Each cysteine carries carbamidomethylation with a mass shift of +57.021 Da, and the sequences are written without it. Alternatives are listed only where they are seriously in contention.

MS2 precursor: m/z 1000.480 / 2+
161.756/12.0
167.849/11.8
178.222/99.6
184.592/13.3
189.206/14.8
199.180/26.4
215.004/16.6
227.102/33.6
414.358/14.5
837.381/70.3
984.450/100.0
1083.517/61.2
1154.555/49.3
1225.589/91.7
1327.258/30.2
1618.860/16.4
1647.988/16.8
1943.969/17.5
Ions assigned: {"199.18": "a2", "837.38": "y8", "984.45": "y9", "1083.52": "y10", "1154.56": "y11", "1225.59": "y12"}
Sequence: LISSDCVAAVFGGWTSSSR (very likely, 90%)
Modifications: only the fixed ones
Molecular formula: C86H134N24O29S
Calculated monoisotopic mass: 1998.9469 Da
Intensity explained: 57%
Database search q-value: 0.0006
Protein: Extracellular ligand-binding receptor (MSMEI_2907, I7G843)
Position in protein: 115-133
Organism: Mycolicibacterium smegmatis

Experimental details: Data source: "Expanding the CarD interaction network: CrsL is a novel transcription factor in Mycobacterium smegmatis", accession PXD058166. The sample under study is from Mycolicibacterium smegmatis. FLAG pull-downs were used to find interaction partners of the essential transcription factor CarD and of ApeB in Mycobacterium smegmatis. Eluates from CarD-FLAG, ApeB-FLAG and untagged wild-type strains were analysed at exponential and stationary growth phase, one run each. Recorded for this sample: material: cells; genotype: ApeB-FLAG; treatment: anhydrotetracycline induction; dose: 10 ng/mL anhydrotetracycline; time: stationary phase (24 h); medium: Middlebrook 7H9 with 0.2% glycerol and 0.05% Tween 80; extract: anti-FLAG immunoprecipitation eluate. The digest was prepared with trypsin. The measurements used Orbitrap Fusion Lumos as the mass spectrometer and HCD for fragmentation.